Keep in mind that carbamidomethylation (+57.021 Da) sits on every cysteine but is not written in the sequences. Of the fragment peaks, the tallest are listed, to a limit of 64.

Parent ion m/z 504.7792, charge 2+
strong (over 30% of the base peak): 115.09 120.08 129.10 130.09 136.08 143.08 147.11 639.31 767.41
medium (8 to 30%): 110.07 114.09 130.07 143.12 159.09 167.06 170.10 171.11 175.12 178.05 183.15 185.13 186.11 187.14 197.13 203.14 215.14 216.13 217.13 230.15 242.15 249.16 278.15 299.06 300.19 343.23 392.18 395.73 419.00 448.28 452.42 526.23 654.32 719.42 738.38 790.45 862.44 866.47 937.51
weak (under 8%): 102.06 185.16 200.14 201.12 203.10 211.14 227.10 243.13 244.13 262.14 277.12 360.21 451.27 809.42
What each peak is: y1 +K = 147.11; y5 = 654.32; y6 +L = 767.41; y7 +V = 866.47; y8 +A = 937.51; b2 +AA = 143.08; b3 +V = 242.15; b8 = 862.44; y1-H2O = 129.10; y1-NH3 = 130.09; a2 = 115.09; immonium W = 159.09
Rank 1: AAVLALWDK + a sodium ion in place of a proton (+21.982 Da) (site open)
Probability correct: 90%
Runners-up: none found
Source protein: Hemoglobin subunit beta (HBB, P02062); Location: 9-17; Precursor neutral mass: 1007.544 Da

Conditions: The origin of the sample is Equus caballus. The sample: material: synovial fluid; extract: ProteoMiner depleted. Peptides were produced with trypsin as the protease. Instrument for these spectra: Q Exactive.